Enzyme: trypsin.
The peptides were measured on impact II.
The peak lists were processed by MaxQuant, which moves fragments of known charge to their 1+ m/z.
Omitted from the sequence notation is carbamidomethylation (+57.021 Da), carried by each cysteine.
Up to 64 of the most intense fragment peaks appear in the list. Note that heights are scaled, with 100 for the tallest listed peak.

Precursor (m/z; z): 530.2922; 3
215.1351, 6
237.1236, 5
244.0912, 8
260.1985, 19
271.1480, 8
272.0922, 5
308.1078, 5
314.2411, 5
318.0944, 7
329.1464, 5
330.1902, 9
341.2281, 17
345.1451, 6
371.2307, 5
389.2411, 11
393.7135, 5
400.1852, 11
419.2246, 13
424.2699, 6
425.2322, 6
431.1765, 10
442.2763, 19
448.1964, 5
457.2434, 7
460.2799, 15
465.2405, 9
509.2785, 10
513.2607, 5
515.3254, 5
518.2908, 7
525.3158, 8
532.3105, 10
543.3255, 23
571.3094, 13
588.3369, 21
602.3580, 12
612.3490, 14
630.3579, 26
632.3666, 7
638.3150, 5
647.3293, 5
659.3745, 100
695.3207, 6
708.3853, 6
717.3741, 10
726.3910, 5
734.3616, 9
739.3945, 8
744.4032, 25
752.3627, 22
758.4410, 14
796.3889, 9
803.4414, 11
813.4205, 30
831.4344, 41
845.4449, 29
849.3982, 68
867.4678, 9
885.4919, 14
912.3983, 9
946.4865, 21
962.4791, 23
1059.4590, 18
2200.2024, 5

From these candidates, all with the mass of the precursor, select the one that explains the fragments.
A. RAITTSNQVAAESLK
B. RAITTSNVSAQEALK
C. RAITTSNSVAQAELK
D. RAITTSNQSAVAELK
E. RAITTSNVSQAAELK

Choice C, RAITTSNSVAQAELK. Matched ions (b and y): 6 for A, 10 for B, 13 for C, 8 for D and 10 for E.

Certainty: firm, 99%
What each peak is: 260.1985 -> y2, 329.1464 -> internal QAE, 330.1902 -> y6(2+), 341.2281 -> b3, 371.2307 -> y3-H2O, 389.2411 -> y3, 400.1852 -> internal AQAE, 424.2699 -> b4-H2O, 442.2763 -> b4, 457.2434 -> b9-NH3(2+), 460.2799 -> y4, 525.3158 -> b5-H2O, 543.3255 -> b5, 571.3094 -> y5-NH3, 588.3369 -> y5, 612.3490 -> b6-H2O, 630.3579 -> b6, 659.3745 -> y6, 726.3910 -> b7-H2O, 744.4032 -> b7, 758.4410 -> y7, 803.4414 -> a8, 813.4205 -> b8-H2O, 831.4344 -> b8